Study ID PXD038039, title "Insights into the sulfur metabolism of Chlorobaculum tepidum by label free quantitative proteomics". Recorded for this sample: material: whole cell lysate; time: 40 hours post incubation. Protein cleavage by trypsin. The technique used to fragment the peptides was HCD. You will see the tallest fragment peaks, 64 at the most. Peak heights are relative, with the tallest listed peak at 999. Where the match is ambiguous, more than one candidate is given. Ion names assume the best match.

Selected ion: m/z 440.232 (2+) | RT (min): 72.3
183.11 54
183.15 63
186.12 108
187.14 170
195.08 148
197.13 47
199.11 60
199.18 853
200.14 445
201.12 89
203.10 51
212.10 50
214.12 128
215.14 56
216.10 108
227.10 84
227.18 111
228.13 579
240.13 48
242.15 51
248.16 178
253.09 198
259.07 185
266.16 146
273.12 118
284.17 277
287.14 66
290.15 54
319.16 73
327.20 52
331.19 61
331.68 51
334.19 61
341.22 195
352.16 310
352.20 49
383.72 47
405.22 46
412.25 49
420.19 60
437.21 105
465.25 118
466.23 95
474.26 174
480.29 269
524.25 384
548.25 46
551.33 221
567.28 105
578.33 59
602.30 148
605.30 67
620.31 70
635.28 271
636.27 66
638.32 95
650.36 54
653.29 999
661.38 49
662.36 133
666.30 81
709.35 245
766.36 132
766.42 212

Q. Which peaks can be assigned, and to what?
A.
199.18	a2
227.18	b2
273.12	y2-NH3
290.15	y2
420.19	y3-NH3
437.21	y3
524.25	y4
635.28	y5-H2O
653.29	y5

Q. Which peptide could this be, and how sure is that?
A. LIESFDR - 98%
Apparently also in the isolation window: GLAATFGDK, charge 2, m/z 440.23; its peaks: b3 242.15, y3 319.16, y4 466.23, y5 567.28, y6 638.32, y7 709.35